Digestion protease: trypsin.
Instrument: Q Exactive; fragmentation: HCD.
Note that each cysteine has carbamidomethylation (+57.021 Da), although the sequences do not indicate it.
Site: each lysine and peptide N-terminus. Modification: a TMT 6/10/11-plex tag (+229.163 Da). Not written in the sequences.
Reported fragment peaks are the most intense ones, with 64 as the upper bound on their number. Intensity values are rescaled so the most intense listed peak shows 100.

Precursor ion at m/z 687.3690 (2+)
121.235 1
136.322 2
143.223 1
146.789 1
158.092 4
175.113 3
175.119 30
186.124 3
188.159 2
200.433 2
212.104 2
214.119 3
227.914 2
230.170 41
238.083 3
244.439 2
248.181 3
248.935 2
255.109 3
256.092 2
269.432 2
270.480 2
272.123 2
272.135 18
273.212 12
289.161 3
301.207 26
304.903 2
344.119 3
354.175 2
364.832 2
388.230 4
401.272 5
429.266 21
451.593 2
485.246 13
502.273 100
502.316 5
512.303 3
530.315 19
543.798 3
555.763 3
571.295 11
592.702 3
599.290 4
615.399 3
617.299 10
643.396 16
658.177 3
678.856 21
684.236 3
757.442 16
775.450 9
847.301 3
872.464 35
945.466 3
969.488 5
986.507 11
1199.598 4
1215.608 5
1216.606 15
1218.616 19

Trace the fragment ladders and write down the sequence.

The precursor is at m/z 687.3690, its charge is 2+, and its neutral mass is 1372.723 Da.

From a start of water plus a proton (19.018), the y ions read from the C-terminal end:
y1 175.119: +156.101 = R
y2 289.161: +114.042 = N
y3 388.230: +99.069 = V
y4 502.273: +114.043 = N
y5 617.299: +115.026 = perhaps D
y(n) 945.466: +328.167 = a gap of unknown composition
Beyond the last y ion, up to the whole peptide (MH+): 428.26 = a gap that fits A + Q, after taking off the terminal +229.16 (order open)

b series, reading in from the N-terminus, initial value a proton (1.007):
b1 301.207: +300.200 = A with the terminal +229.16
b2 429.266: +128.059 = Q
b3 530.315: +101.049 = T
b4 643.396: +113.081 = L/I
b5 757.442: +114.046 = N
b6 872.464: +115.022 = perhaps D
b7 986.507: +114.043 = N
Gap from the last b ion to MH+ - H2O: 369.21 = a gap of unknown composition

That gives AQTLN<115.022>NVNR; these steps do not settle the rest. Each L may be isoleucine.

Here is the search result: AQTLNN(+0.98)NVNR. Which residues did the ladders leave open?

115.022 = N(+0.98) (calculated 115.027)
The peptide's calculated mass is 1372.726 Da.

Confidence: very strong, 99%
Peak assignments:
158.092	y_1-NH3
175.119	y_1
186.124	internal NV-CO
214.119	internal NV
230.170	cleaved tag
272.135	y_2-NH3
273.212	a_1
289.161	y_2
301.207	b_1
344.119	internal NN(+0.98)N
388.230	y_3
401.272	a_2
429.266	b_2
485.246	y_4-NH3
502.273	y_4
502.316	a_3
512.303	b_3-H2O
530.315	b_3
615.399	a_4
617.299	y_5
643.396	b_4
678.856	p-NH3^2+
757.442	b_5
872.464	b_6
945.466	y_8
969.488	b_7-NH3
986.507	b_7